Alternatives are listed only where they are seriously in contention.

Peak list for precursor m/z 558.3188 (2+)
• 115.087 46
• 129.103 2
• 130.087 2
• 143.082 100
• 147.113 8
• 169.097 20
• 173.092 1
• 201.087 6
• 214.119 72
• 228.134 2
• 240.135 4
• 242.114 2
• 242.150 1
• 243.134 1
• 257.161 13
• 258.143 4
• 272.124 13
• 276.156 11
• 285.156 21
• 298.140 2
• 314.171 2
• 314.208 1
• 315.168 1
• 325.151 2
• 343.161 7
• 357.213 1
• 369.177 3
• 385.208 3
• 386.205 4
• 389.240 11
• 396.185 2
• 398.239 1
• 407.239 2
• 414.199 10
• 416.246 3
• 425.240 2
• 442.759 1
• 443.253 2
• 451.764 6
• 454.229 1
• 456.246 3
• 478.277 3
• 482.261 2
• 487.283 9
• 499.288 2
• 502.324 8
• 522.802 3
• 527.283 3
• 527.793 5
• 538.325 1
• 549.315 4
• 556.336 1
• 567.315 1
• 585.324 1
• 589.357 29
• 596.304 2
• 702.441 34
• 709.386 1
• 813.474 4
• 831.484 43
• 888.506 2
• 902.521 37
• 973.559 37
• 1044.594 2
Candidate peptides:
* AAAAELSLLEK (firm, 99%)
Modified residues: none | Calculated mass: 1114.6234 Da | Mass error: -0.3 ppm | Cleavages seen: 10 of 10 | Observed mass: 1114.623 Da | Order not fixed by the main ion series: none
Peak labels: 147.113 (y1), 276.156 (y2), 389.240 (y3), 502.324 (y4), 589.357 (y5), 702.441 (y6), 831.484 (y7), 416.246 (y7++), 902.521 (y8), 451.764 (y8++), 973.559 (y9), 487.283 (y9++), 1044.594 (y10), 522.802 (y10++), 143.082 (b2), 214.119 (b3), 285.156 (b4), 414.199 (b5), 527.283 (b6), 129.103 (y1-H2O), 130.087 (y1-NH3), 258.143 (y2-H2O), 813.474 (y7-H2O), 407.239 (y7-H2O++), 442.759 (y8-H2O++), 443.253 (y8-NH3++), 478.277 (y9-H2O++), 396.185 (b5-H2O), 596.304 (b7-H2O), 709.386 (b8-H2O), 115.087 (a2), 257.161 (a4), 386.205 (a5), 499.288 (a6), 549.315 (precursor-H2O++), 173.092 (int AE-CO), 201.087 (int AE), 243.134 (int EL), 272.124 (int AAE), 314.171 (int AEL), 314.208 (int LSL), 343.161 (int AAAE), 385.208 (int AAEL)

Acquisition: Method used for fragmentation: HCD. No biological sample was used; the peptides were synthesised.